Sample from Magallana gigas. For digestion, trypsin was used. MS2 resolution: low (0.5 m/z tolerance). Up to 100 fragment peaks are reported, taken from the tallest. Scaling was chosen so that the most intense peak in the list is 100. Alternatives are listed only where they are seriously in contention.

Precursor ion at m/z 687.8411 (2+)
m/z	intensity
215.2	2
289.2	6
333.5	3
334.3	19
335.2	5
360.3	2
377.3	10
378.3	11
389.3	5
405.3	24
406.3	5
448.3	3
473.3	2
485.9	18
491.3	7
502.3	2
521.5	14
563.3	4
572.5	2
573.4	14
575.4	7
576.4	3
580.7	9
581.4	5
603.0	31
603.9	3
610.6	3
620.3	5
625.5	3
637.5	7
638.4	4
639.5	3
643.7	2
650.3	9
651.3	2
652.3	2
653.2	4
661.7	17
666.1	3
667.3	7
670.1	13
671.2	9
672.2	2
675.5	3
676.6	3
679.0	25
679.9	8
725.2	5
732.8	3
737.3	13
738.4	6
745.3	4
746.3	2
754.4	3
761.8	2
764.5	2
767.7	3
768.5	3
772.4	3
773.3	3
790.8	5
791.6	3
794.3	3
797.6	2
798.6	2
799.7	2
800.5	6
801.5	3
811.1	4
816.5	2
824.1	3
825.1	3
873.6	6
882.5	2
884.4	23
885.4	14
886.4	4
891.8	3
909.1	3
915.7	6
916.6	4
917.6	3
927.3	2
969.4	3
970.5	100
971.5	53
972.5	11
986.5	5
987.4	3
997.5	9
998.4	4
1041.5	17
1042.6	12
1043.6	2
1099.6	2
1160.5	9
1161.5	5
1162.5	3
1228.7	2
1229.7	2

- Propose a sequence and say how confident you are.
  TLYIFSSDIC[Carbamidomethyl]R - very high, 99%

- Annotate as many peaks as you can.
  679.0 precursor-H2O++; 884.4 y_7; 885.4 y_7 M+1; 737.3 y_6; 378.3 b_3; 1160.5 y_9; 997.5 y_8; 580.7 y_9++; 650.3 y_5; 491.3 b_4; 738.4 y_6 M+1; 1161.5 y_9 M+1; 620.3 b_5-H2O; 563.3 y_4; 998.4 y_8 M+1; 448.3 y_3; 794.3 b_7-H2O; 651.3 y_5 M+1; 215.2 b_2; 473.3 b_4-H2O

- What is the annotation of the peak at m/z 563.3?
  What appears at m/z 563.3 is y_4, namely the last 4 residues (DICR), charge 1+.

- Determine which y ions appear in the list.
  y3, y4, y5, y6, y7, y8 and y9.

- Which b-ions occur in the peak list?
  b2, b3 and b4.